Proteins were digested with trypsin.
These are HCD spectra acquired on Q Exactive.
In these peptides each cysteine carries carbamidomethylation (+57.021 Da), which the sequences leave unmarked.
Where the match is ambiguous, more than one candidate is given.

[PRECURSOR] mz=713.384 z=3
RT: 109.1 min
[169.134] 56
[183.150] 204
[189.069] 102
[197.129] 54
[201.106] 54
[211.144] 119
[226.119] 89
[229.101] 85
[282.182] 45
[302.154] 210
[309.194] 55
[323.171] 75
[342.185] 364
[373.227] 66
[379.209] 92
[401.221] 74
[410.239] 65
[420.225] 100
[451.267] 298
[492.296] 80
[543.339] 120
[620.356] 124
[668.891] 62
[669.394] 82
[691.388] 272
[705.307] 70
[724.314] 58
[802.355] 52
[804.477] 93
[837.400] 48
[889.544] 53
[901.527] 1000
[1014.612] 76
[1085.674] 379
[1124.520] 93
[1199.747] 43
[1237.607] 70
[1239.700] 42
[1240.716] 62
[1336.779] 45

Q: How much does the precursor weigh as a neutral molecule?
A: By the relation M = (m/z − 1.00728) × 3, M is 2137.130 Da.

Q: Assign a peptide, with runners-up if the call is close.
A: MGLVSCGPPPQLPLAQIFGR - firm, 99%

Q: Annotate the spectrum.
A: {"183.15": "internal LP-28", "189.07": "b2", "211.14": "internal LP", "226.12": "internal PQ", "282.18": "internal PLA", "302.15": "b3", "323.17": "internal PPQ", "373.23": "a4", "379.21": "y3", "401.22": "b4", "410.24": "internal PLAQ", "420.23": "internal PPPQ", "451.27": "y8^2+", "492.30": "y4", "620.36": "y5", "668.89": "y12^2+", "669.39": "y12^2+ 13C", "691.39": "y6", "705.31": "b7", "802.36": "b8", "804.48": "y7", "901.53": "y8", "1014.61": "y9", "1124.52": "b11", "1237.61": "b12", "1336.78": "y12"}

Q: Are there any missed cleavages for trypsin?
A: Zero missed sites.

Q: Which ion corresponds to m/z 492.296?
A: The ion observed at m/z 492.296 is y4. It represents the last 4 residues (IFGR), charge 1+.